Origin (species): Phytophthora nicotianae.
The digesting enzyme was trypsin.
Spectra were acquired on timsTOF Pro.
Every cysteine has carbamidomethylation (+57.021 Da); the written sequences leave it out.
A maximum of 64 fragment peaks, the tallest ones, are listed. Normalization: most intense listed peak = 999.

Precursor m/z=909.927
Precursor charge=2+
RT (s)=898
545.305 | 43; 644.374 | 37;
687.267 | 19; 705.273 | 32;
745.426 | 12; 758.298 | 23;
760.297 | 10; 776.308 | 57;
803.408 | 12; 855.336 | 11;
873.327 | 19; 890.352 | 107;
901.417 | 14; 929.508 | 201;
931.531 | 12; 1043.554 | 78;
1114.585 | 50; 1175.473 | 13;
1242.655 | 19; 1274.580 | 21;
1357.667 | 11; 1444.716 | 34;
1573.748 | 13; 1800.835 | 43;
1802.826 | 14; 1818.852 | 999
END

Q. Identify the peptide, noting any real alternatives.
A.
* GSTESDGAANPSTVELQR	99%

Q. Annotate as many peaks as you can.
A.
ion	m/z
y4	545.305
y5	644.374
b8-H2O	687.267
b8	705.273
y6	745.426
b9-H2O	758.298
b9	776.308
b10-NH3	873.327
b10	890.352
precursor-NH3 2+	901.417
y8	929.508
y9	1043.554
y10	1114.585
b13	1175.473
y12	1242.655
y13	1357.667
y14	1444.716
y15	1573.748
precursor	1818.852

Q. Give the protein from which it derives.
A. Dynein heavy chain, cytoplasmic (L917_11449, W2KZ87), residues 59 to 76 (not unique: other genes encoding it, 4).

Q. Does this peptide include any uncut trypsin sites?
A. None present.

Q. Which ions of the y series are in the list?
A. y4, y5, y6, y8, y9, y10, y12, y13, y14 and y15.